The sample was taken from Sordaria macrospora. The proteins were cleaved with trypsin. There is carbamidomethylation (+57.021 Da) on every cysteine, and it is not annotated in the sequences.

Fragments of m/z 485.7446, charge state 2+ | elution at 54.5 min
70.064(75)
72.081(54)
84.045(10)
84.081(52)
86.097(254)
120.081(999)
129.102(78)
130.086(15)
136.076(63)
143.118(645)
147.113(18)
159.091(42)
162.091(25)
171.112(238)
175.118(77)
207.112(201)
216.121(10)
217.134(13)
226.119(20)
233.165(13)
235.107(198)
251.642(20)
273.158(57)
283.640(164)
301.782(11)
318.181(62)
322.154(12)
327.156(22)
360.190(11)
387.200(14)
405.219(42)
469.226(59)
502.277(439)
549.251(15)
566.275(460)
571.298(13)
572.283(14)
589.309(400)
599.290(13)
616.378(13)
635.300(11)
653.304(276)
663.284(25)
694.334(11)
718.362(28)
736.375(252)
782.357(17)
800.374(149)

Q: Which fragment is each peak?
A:
ion	m/z
y1	175.118
y2	322.154
y3	469.226
y4	566.275
y4²⁺	283.640
y5	653.304
y5²⁺	327.156
y6	800.374
b2	171.112
b3	318.181
y4-CH4SO	502.277
y4-NH3	549.251
y4-CH4SO²⁺	251.642
y5-CH4SO	589.309
y5-H2O	635.300
y6-CH4SO	736.375
y6-H2O	782.357
b4-H2O	387.200
a2	143.118
int FS-CO	207.112
int FS	235.107
imm P	70.064
imm L/I	86.097
imm F	120.081

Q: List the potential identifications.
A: GLFSPFM(ox)R 99%

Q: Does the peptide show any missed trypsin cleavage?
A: Missed cleavages: none.